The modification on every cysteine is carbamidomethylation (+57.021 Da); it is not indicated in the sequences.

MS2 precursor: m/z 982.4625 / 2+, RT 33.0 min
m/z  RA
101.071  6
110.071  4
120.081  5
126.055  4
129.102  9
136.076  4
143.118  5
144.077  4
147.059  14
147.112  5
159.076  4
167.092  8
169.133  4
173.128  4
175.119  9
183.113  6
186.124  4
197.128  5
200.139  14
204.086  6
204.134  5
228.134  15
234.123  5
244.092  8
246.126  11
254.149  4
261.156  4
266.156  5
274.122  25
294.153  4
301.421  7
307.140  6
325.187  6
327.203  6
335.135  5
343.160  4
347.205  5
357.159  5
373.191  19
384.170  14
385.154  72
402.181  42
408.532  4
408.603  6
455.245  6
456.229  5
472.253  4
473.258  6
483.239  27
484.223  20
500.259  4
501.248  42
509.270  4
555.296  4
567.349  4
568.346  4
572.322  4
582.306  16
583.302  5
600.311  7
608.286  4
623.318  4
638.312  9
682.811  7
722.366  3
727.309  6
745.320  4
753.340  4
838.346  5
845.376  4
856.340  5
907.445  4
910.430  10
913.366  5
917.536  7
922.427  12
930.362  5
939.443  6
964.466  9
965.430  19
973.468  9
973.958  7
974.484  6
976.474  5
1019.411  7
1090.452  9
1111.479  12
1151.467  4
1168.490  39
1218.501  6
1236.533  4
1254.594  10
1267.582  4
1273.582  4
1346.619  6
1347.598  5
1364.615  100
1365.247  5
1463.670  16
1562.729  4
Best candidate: no reliable match
Neutral mass: 1962.910 Da

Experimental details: The sample comes from Equus caballus. Sample conditions: material: embryo (conceptus). The proteins were cleaved with trypsin. Mass spectrometer: Q Exactive HF. Fragmentation method: HCD.